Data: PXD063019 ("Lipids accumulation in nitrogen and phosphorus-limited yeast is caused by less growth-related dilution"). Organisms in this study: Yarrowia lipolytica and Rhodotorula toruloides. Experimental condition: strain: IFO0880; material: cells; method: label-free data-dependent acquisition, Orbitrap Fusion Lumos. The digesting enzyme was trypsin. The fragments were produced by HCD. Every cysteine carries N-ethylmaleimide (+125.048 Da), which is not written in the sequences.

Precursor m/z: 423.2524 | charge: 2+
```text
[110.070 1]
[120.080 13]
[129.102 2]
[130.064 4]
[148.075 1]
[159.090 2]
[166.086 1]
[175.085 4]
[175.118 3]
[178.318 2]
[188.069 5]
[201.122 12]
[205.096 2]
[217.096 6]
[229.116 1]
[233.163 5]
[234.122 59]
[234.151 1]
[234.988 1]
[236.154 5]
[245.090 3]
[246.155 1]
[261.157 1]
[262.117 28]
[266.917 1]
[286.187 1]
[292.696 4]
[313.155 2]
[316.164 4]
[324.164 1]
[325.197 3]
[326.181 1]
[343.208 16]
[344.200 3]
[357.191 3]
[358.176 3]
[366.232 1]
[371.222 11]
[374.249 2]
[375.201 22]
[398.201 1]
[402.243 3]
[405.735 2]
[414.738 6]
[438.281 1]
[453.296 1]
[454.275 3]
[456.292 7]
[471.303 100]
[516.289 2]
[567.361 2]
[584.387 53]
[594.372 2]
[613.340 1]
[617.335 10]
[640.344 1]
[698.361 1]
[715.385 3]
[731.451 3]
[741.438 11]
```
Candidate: NFLPARK 0.90
Chemical formula: C39H64N12O9 | Theoretical neutral mass: 844.4919 Da | Bonds covered: 4 of 6 | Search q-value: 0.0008 | Residues the ladder does not order: A5-K7
Fragment ions:
| m/z | ion |
|---|---|
| 374.249 | y(3) |
| 471.303 | y(4) |
| 236.154 | y(4) 2+ |
| 584.387 | y(5) |
| 292.696 | y(5) 2+ |
| 731.451 | y(6) |
| 366.232 | y(6) 2+ |
| 262.117 | b(2) |
| 375.201 | b(3) |
| 129.102 | y(1)-H2O |
| 286.187 | y(2)-NH3 |
| 454.275 | y(4)-NH3 |
| 567.361 | y(5)-NH3 |
| 245.090 | b(2)-NH3 |
| 357.191 | b(3)-H2O |
| 358.176 | b(3)-NH3 |
| 234.122 | a(2) |
| 414.738 | precursor-NH3 2+ |
| 233.163 | int(FL-CO) |
| 261.157 | int(FL) |
| 325.197 | int(PAR) |
| 438.281 | int(LPAR) |
| 120.080 | imm(F) |